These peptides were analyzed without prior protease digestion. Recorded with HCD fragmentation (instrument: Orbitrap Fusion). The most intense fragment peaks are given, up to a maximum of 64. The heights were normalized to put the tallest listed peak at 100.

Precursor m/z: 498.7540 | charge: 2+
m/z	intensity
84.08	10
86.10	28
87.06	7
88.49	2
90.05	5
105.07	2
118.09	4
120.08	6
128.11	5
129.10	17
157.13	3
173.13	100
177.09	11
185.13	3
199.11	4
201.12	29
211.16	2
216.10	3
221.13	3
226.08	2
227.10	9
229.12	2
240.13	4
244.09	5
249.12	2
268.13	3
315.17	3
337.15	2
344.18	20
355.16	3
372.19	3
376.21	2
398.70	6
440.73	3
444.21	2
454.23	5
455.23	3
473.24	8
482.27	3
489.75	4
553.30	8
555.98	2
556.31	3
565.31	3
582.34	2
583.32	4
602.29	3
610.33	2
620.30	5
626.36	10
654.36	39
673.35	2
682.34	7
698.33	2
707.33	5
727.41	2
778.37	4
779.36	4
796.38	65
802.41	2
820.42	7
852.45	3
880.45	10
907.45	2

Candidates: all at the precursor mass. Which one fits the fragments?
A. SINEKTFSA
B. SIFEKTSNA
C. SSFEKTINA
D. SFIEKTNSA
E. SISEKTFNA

Answer: A, SINEKTFSA. Looking at matched b and y ions, we get 13 for A, 6 for B, 3 for C, 5 for D and 6 for E.

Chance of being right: 0.99
Fragment annotation:
| m/z | ion |
|---|---|
| 84.08 | Imm-K-17 |
| 86.10 | Imm-L/I |
| 87.06 | Imm-N |
| 90.05 | y1 |
| 120.08 | Imm-F |
| 173.13 | a2 |
| 177.09 | y2 |
| 201.12 | b2 |
| 216.10 | int. NE-28 |
| 221.13 | int. TF-28 |
| 226.08 | int. NE-18 |
| 244.09 | int. NE |
| 249.12 | int. TF |
| 315.17 | b3 |
| 372.19 | int. NEK |
| 398.70 | y7(2+) |
| 444.21 | b4 |
| 454.23 | b8(2+) |
| 473.24 | int. NEKT |
| 489.75 | precursor-18(2+) |
| 553.30 | y5 |
| 673.35 | b6 |
| 682.34 | y6 |
| 778.37 | y7-18 |
| 779.36 | y7-17 |
| 796.38 | y7 |
| 802.41 | b7-18 |
| 820.42 | b7 |
| 907.45 | b8 |
Probable second peptide in the scan: RVPETAPEV [z=2] - y1 118.09, y3 344.18, b4 482.27, b5 583.32, b6 654.36, b8 880.45